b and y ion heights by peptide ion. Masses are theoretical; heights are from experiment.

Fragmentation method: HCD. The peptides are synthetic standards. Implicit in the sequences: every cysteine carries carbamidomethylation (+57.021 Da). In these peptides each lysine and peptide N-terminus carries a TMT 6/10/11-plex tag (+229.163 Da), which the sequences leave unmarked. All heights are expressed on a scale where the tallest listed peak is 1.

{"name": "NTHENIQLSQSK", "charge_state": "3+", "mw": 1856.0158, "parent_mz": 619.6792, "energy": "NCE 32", "mzs": [291.66,339.70,356.18,376.28,413.21,445.26,463.31,469.75,533.78,582.32,590.32,591.37,633.84,678.40,697.86,711.36,791.48,825.41,919.54,938.49,1032.63,1066.55,1179.63], "intensities": [0.07,0.01,0.19,0.16,1.00,0.03,0.35,0.55,0.85,0.11,0.19,0.25,0.07,0.73,0.03,0.09,0.44,0.11,0.20,0.13,0.03,0.05,0.01], "ann": ["b3^2+","y4^2+","b4^2+","y1","b5^2+","b2","y2","b6^2+","b7^2+","b3","b8^2+","y3","b9^2+","y4","b10^2+","b4","y5","b5","y6","b6","y7","b7","b8"]}

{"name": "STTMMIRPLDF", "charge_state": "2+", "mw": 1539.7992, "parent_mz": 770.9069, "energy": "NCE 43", "mzs": [166.09,281.11,317.20,394.20,418.25,519.30,525.79,574.31,630.85,647.35,650.34,688.37,760.44,781.38,891.48,894.46,1022.52,1123.56,1147.62,1224.61], "intensities": [0.07,0.08,0.33,0.02,0.21,0.54,0.24,0.04,0.05,0.06,1.00,0.19,0.05,0.81,0.04,0.18,0.04,0.06,0.03,0.04], "ann": ["y1","y2","b1","y3","b2","b3","b7^2+","b8^2+","b9^2+","y5","b4","b10^2+","y6","b5","y7","b6","y8","y9","b8","y10"]}

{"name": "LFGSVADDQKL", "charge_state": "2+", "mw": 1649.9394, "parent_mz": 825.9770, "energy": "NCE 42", "mzs": [132.10,343.25,489.36,490.32,547.34,617.42,634.38,732.45,733.44,760.43,804.48,847.47,918.51,919.51,1017.58,1034.54,1104.61,1161.63,1162.59,1308.70], "intensities": [0.02,1.00,0.28,0.30,0.23,0.47,0.46,0.24,0.26,0.03,0.10,0.07,0.10,0.22,0.04,0.22,0.03,0.06,0.09,0.05], "ann": ["y1","b1","y2","b2","b3","y3","b4","y4","b5","b10^2+","b6","y5","y6","b7","y7","b8","y8","y9","b9","y10"]}

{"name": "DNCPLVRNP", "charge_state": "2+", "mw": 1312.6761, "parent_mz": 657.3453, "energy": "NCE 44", "mzs": [116.07,230.11,345.20,386.21,459.24,485.28,542.79,598.37,599.81,619.27,695.42,716.32,829.41,855.45,928.48,969.49], "intensities": [0.28,0.04,0.51,0.10,0.28,0.05,0.13,0.10,0.04,1.00,0.13,0.13,0.38,0.09,0.10,0.20], "ann": ["y1","y2","b1","y3","b2","y4","b7^2+","y5","b8^2+","b3","y6","b4","b5","y7","b6","y8"]}

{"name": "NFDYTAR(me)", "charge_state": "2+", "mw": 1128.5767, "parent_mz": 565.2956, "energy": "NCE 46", "mzs": [189.13,260.17,344.21,361.22,491.28,524.28,606.31,639.31,769.37,786.38,870.42], "intensities": [1.00,0.11,0.37,0.07,0.16,0.31,0.74,0.03,0.08,0.02,0.02], "ann": ["y1","y2","b1","y3","b2","y4","b3","y5","b4","y6","b5"]}

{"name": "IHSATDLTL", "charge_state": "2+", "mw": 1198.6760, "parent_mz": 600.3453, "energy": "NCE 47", "mzs": [132.10,233.15,319.69,343.25,370.22,427.73,480.31,567.35,638.38,739.43,854.46], "intensities": [0.16,0.19,0.26,1.00,0.08,0.24,0.89,0.33,0.14,0.07,0.25], "ann": ["y1","y2","b4^2+","b1","b5^2+","b6^2+","b2","b3","b4","b5","b6"]}

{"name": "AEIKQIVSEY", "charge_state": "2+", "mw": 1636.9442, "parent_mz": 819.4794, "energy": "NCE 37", "mzs": [182.08,301.21,398.16,430.25,514.83,543.33,571.37,620.91,664.42,728.94,900.59,1028.65,1095.62,1141.73,1208.71,1240.80,1337.75], "intensities": [0.03,0.10,0.01,0.28,1.00,0.13,0.89,0.57,0.32,0.26,0.05,0.08,0.06,0.04,0.03,0.02,0.03], "ann": ["y1","b1","y3","b2","b5^2+","b3","b6^2+","b7^2+","b8^2+","b9^2+","b4","b5","y7","b6","y8","b7","y9"]}

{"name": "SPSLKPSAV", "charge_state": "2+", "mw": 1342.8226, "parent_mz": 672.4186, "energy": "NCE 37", "mzs": [189.12,276.16,317.20,373.21,486.32,501.29,514.32,534.84,578.36,613.88,614.37,730.47,843.55,930.58,971.63,1027.63], "intensities": [0.02,0.02,1.00,0.16,0.63,0.08,0.05,0.02,0.16,0.15,0.20,0.10,0.02,0.03,0.03,0.24], "ann": ["y2","y3","b1","y4","b5^2+","b3","y8^2+","b6^2+","b7^2+","b8^2+","b4","y5","y6","y7","b5","y8"]}

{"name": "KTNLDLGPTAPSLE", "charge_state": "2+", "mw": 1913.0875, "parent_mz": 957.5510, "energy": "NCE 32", "mzs": [148.06,261.14,348.18,445.23,516.27,587.43,600.87,649.40,688.48,699.92,714.37,735.44,771.39,783.97,802.52,827.48,884.02,915.60,1030.63,1143.71,1200.74,1398.84,1469.87], "intensities": [0.07,0.25,0.08,1.00,0.07,0.12,0.76,0.20,0.05,0.98,0.07,0.77,0.06,0.04,0.08,0.15,0.05,0.07,0.44,0.20,0.24,0.08,0.13], "ann": ["y1","y2","y3","y4","y5","b1","b7^2+","b8^2+","b2","b9^2+","y7","b10^2+","y8","b11^2+","b3","b12^2+","b13^2+","b4","b5","b6","b7","b9","b10"]}

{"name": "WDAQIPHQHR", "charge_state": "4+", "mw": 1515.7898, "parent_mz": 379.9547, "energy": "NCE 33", "mzs": [175.12,225.45,289.15,312.18,337.68,394.22,416.25,440.24,531.28,577.30,602.31,603.32,674.35,730.37,787.43], "intensities": [0.30,0.04,0.60,0.18,0.86,0.05,0.12,0.46,1.00,0.32,0.21,0.06,0.47,0.14,0.01], "ann": ["y1","y5^3+","y4^2+","y2","y5^2+","y6^2+","b1","y3","b2","y4","b3","b8^2+","y5","b4","y6"]}

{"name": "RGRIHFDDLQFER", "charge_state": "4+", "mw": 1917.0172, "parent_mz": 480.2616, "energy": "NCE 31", "mzs": [175.12,226.12,283.85,290.15,304.16,332.87,356.74,371.22,409.56,425.27,447.25,451.23,489.94,556.32,579.29,613.83,670.38,692.37,734.40,807.40,922.43], "intensities": [0.09,0.04,0.01,0.02,0.07,0.02,0.01,0.24,1.00,0.04,0.12,0.43,0.09,0.06,0.22,0.36,0.19,0.07,0.06,0.04,0.01], "ann": ["y1","y3^2+","b5^3+","y4^2+","y2","b6^3+","b4^2+","b7^3+","b8^3+","b5^2+","b9^3+","y3","b10^3+","b7^2+","y4","b8^2+","b9^2+","y5","b10^2+","y6","y7"]}